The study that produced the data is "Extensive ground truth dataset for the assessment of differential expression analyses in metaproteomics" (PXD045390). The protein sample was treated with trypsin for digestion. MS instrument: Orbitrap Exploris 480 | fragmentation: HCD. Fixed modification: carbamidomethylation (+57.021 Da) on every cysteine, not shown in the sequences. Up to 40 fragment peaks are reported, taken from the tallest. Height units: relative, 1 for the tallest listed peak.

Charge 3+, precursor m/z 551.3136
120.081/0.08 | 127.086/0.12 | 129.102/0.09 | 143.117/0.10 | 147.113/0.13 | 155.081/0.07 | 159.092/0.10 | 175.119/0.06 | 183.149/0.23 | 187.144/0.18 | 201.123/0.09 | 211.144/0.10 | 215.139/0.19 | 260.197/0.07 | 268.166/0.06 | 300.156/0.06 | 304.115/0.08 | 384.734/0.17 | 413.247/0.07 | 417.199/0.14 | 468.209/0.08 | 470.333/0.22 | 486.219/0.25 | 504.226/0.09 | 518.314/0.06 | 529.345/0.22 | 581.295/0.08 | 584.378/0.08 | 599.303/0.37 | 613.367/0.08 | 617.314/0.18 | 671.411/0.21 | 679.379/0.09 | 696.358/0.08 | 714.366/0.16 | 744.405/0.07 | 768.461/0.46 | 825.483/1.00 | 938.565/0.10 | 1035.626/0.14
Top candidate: ITSDISPIGPSNPLLK (98%)
Formula: C74H126N18O24
Calculated monoisotopic mass: 1650.9192 Da
Precursor mass error: -0.2 ppm
Share of listed intensity explained: 78%
Backbone bonds with an ion: 12 of 15
Observed mass: 1650.919 Da
Order taken from the database: I1-T2, S3-D4, I5-S6
Matched peaks: 147.113 -> y1, 260.197 -> y2, 187.144 -> y3^2+, 470.333 -> y4, 584.378 -> y5, 671.411 -> y6, 768.461 -> y7, 384.734 -> y7^2+, 825.483 -> y8, 413.247 -> y8^2+, 938.565 -> y9, 1035.626 -> y10, 518.314 -> y10^2+, 215.139 -> b2, 417.199 -> b4, 617.314 -> b6, 714.366 -> b7, 129.102 -> y1-18, 599.303 -> b6-18, 696.358 -> b7-18, 127.086 -> internal GP-28, 155.081 -> internal GP, 183.149 -> internal PI-28, 201.123 -> internal IS, 211.144 -> internal PI, 268.166 -> internal PIG, 304.115 -> internal TSD